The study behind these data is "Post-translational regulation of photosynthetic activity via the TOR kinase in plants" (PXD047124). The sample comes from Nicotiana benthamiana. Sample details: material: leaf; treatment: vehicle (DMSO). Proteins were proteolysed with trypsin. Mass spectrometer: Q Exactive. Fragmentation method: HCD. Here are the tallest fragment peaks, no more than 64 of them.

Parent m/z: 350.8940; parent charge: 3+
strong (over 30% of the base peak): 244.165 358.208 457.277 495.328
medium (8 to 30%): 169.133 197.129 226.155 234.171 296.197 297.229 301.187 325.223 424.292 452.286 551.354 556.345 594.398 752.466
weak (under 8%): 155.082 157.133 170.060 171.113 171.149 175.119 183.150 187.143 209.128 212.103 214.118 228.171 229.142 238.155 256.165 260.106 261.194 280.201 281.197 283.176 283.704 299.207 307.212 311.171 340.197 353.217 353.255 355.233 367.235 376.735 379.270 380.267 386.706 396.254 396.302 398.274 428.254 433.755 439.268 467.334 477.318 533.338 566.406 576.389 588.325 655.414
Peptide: AVKPVVVGGPK, 99%
PTMs: none | Monoisotopic mass: 1049.6597 Da | Precursor error: +0.4 ppm | Explained intensity: 82% | Cleavages seen: 8 of 10 | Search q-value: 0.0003 | Order not fixed by the main ion series: A1-V2, P10-K11
Assignments: 358.21 = y4+, 457.28 = y5+, 244.17 = y2+, 495.33 = b5+, 594.40 = b6+, 325.22 = internal-VKP, 301.19 = y3+, 226.16 = y2-H2O+, 424.29 = internal-VKPV, 752.47 = y8+, 452.29 = internal-PVVVG, 556.35 = y6+, 169.13 = internal-PV-CO, 296.20 = internal-PVV, 197.13 = internal-PV, 171.11 = b2+, 355.23 = internal-VVVG, 155.08 = internal-GP, 283.18 = y3-H2O+, 467.33 = a5+, 477.32 = b5-H2O+, 212.10 = internal-GGP, 367.24 = b8-NH3++, 229.14 = y5++, 376.74 = y8++, 655.41 = y7+, 299.21 = b3+, 576.39 = b6-H2O+, 566.41 = a6+, 228.17 = internal-VK, 340.20 = y4-H2O+, 281.20 = b3-H2O+, 311.17 = internal-VGGP, 214.12 = internal-VGG, 256.17 = internal-VVG